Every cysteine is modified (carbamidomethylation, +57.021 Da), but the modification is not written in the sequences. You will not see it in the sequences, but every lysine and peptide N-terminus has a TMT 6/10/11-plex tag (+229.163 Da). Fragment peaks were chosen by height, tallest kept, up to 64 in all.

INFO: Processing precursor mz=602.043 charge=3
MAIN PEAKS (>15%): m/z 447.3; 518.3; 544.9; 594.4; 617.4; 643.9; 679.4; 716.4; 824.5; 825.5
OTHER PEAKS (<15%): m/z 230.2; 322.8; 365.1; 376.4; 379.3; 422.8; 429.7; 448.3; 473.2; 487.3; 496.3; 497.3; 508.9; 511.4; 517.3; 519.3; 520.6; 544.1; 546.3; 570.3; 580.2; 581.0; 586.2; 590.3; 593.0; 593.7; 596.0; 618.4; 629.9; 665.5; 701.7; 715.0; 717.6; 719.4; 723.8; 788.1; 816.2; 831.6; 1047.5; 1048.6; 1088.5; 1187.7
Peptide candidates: {"KGLSEDVVAAK": "99%"}
Molecular formula: C72[13C]12H145N16[15N]3O23
Calculated monoisotopic mass: 1803.1074 Da
Share of listed intensity explained: 76%
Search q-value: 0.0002
Source protein: Small nuclear ribonucleoprotein component (PAPYR_3939, A0ABQ8UKZ9)
Residues: 964-974
Species: Paratrimastix pyriformis
Peak labels: {"544.9": "b6^2", "643.9": "b8^2", "594.4": "b7^2", "518.3": "y3", "679.4": "b9^2", "716.4": "y5", "617.4": "y4", "447.3": "y2", "596.0": "parent-18^3", "376.4": "y1", "487.3": "b5^2", "715.0": "b10^2", "519.3": "y3 M+1", "831.6": "y6", "379.3": "b3^2", "717.6": "y5 M+1", "618.4": "y4 M+1", "422.8": "b4^2", "448.3": "y2 M+1", "1047.5": "y8"}

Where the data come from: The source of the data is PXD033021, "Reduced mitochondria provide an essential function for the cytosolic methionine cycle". Biological source: Paratrimastix pyriformis. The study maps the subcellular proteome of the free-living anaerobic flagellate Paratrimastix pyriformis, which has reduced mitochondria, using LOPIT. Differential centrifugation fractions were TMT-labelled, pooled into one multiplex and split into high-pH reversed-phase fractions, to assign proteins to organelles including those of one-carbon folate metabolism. Experimental condition: material: cells; tmt channels: differential centrifugation subcellular fractions (LOPIT). The digest was prepared with trypsin. Instrument: Orbitrap Fusion (fragmentation by CID). The fragment scans are low resolution (about ±0.5 m/z).